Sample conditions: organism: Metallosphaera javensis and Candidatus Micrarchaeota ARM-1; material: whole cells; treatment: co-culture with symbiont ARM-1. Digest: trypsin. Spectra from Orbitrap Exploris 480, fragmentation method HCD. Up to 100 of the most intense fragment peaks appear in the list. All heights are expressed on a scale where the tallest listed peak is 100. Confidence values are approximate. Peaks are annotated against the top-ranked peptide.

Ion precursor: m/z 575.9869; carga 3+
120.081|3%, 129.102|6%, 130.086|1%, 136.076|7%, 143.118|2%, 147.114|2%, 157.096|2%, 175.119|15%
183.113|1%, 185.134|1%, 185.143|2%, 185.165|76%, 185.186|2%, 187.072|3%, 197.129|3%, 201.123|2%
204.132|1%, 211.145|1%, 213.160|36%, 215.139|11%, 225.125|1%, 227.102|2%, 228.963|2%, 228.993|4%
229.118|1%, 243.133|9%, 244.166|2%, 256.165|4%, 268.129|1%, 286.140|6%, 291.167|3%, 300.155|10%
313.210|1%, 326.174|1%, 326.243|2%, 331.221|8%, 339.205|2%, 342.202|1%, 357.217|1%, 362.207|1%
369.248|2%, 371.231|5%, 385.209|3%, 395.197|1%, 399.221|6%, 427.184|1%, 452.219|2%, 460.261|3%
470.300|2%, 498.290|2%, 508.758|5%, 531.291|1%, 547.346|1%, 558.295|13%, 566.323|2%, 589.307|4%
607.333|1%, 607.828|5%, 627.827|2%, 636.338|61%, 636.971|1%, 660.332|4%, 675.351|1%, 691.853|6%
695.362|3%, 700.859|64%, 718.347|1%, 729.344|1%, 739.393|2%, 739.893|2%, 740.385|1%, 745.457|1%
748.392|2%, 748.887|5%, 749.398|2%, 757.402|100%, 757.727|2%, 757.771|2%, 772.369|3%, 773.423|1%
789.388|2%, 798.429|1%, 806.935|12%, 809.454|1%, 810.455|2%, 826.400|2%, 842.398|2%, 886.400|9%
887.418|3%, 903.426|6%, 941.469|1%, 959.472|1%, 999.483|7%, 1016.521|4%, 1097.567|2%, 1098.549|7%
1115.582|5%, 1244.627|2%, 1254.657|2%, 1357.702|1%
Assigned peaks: 175.119 -> y1 +R | 331.221 -> y2 +R | 460.261 -> y3 +E | 589.307 -> y4 +E | 718.347 -> y5 +E | 789.388 -> y6 +A | 395.197 -> y6²⁺ | 903.426 -> y7 +N | 452.219 -> y7²⁺ | 1016.521 -> y8 +L | 508.758 -> y8²⁺ | 1115.582 -> y9 +V | 558.295 -> y9²⁺ | 607.828 -> y10²⁺ +V | 636.338 -> y11²⁺ +G | 700.859 -> y12²⁺ +E | 757.402 -> y13²⁺ +I | 806.935 -> y14²⁺ +V | 213.160 -> b2 +LV | 326.243 -> b3 +I | 313.210 -> y2-H2O | 772.369 -> y6-NH3 | 886.400 -> y7-NH3 | 999.483 -> y8-NH3 | 1097.567 -> y9-H2O | 1098.549 -> y9-NH3 | 1254.657 -> y11-NH3 | 627.827 -> y11-NH3²⁺ | 691.853 -> y12-H2O²⁺ | 748.392 -> y13-H2O²⁺ | 748.887 -> y13-NH3²⁺ | 798.429 -> y14-NH3²⁺ | 185.165 -> a2 | 129.102 -> internal GV-CO | 157.096 -> internal GV | 187.072 -> internal EG | 215.139 -> internal IE-CO | 225.125 -> internal IE-H2O | 243.133 -> internal IE | 256.165 -> internal GVV | 268.129 -> internal EGV-H2O | 286.140 -> internal EGV | 300.155 -> internal IEG | 342.202 -> internal VIE | 369.248 -> internal GVVL | 385.209 -> internal EGVV | 399.221 -> internal VIEG
Peptide: LVIEGVVLNAEEERR
Chance of being right: 99%
Lower-ranked matches: none in contention
PTMs: none; Theoretical neutral mass: 1724.9421 Da; Precursor error: -1.9 ppm; Share of listed intensity explained: 84%; Bond coverage: 14 of 14; Observed mass: 1724.939 Da; Residues whose order the peaks leave open: none